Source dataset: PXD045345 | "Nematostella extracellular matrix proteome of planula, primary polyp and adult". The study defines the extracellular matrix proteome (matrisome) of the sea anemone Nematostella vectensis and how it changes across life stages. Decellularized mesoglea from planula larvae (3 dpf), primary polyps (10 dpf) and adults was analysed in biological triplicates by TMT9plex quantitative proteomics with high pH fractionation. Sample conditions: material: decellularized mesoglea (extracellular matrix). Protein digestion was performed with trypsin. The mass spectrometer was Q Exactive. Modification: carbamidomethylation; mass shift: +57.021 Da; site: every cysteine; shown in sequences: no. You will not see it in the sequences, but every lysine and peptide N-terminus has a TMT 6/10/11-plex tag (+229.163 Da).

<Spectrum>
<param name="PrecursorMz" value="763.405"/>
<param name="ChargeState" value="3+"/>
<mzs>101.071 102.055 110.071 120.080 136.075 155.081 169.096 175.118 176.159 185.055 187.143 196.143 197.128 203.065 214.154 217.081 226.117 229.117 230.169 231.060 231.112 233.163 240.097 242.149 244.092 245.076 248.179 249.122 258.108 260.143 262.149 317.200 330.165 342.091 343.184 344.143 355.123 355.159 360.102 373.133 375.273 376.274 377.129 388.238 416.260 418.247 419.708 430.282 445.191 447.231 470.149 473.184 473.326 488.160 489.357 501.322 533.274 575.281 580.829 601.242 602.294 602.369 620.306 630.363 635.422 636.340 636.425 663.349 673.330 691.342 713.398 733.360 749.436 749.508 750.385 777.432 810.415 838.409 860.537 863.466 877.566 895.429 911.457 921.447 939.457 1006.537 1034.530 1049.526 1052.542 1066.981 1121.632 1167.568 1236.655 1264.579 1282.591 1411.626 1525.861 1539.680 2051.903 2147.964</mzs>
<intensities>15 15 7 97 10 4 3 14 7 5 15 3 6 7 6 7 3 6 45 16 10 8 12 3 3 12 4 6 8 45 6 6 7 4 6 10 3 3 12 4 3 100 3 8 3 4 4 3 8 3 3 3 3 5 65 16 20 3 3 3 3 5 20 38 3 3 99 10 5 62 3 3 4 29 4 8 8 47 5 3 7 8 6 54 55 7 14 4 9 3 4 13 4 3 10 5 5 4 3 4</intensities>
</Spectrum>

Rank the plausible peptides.
STDSAFTIDDEQIFLK
Posterior probability: 0.99

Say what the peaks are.
376.27 (y1 +K), 489.36 (y2 +L), 636.43 (y3 +F), 749.51 (y4 +I), 877.57 (y5 +Q), 1121.63 (y7 +DE), 1236.66 (y8 +D), 317.20 (b1 +S), 418.25 (b2 +T), 533.27 (b3 +D), 620.31 (b4 +S), 691.34 (b5 +A), 838.41 (b6 +F), 939.46 (b7 +T), 1052.54 (b8 +I), 1167.57 (b9 +D), 1282.59 (b10 +D), 1411.63 (b11 +E), 1539.68 (b12 +Q), 860.54 (y5-NH3), 602.29 (b4-H2O), 673.33 (b5-H2O), 921.45 (b7-H2O), 1034.53 (b8-H2O), 1264.58 (b10-H2O), 663.35 (a5), 810.42 (a6), 911.46 (a7), 185.06 (int(DS-H2O)), 203.07 (int(DS)), 214.15 (int(QI-CO)), 217.08 (int(TD)), 229.12 (int(ID)), 231.06 (int(DD)), 231.11 (int(FT-H2O)), 240.10 (int(EQ-H2O)), 242.15 (int(QI)), 245.08 (int(DE)), 249.12 (int(FT)), 258.11 (int(EQ)), 330.17 (int(TID)), 342.09 (int(DDE-H2O)), 344.14 (int(IDD)), 355.12 (int(DEQ-H2O)), 360.10 (int(DDE)), 373.13 (int(DEQ)), 445.19 (int(TIDD)), 473.18 (int(IDDE)), 488.16 (int(DDEQ)), 101.07 (imm(Q)), 102.06 (imm(E)), 120.08 (imm(F)), 230.17 (whole tag)

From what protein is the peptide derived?
Phosphodiesterase (NEMVEDRAFT_v1g110219, A7S9Q1), residues 262 to 277.